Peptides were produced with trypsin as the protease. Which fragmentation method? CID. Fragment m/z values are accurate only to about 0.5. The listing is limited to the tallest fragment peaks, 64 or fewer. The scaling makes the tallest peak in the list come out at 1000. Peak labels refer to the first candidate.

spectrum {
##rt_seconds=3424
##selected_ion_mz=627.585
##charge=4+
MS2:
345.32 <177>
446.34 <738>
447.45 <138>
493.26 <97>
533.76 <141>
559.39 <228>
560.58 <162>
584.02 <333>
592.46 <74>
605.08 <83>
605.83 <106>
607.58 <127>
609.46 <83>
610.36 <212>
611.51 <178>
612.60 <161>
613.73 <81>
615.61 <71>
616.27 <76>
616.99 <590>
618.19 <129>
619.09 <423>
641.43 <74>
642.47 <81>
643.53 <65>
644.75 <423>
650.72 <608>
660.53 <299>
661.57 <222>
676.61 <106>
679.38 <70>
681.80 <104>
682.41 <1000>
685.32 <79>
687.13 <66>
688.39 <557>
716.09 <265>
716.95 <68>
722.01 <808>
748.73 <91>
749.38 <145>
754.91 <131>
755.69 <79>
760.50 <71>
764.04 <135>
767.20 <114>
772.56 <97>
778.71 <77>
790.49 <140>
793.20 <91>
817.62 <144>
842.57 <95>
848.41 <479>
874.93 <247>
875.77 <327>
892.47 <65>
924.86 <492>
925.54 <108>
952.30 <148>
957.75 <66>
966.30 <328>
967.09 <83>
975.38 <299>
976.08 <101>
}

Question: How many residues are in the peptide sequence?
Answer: Residues: 23.

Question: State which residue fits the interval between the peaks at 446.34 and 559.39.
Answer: Gap of 113.05 observed, consistent with residue mass 113.08 for leucine or isoleucine (L/I).

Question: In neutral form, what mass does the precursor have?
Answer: Using (m/z − 1.00728) × 4, the mass is 2506.311 Da.

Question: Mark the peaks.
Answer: 722.01 b20+++, 446.34 y4+, 650.72 b18+++, 616.99 b17+++, 688.39 b19+++, 924.86 b17++, 584.02 b16+++, 966.30 b18-H2O++, 660.53 y6+, 874.93 b16++, 559.39 y5+, 345.32 y3+, 817.62 b15++, 447.45 y4+ iso1, 767.20 b14++, 642.47 y6-H2O+, 957.75 y9-H2O+, 892.47 b8+

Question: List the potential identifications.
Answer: ISAFDSRDPSKNTLTDVTITVAR
Certainty: 99%
Alternative assignments: none close

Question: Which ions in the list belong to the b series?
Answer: b8, b14, b15, b16, b17, b18, b19 and b20.

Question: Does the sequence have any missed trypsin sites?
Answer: Count: 2. Location: after R7 and K11.

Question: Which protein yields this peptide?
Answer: Protocadherin Fat 4 (CGI_10011029, K1QB61), residues 4542 to 4564.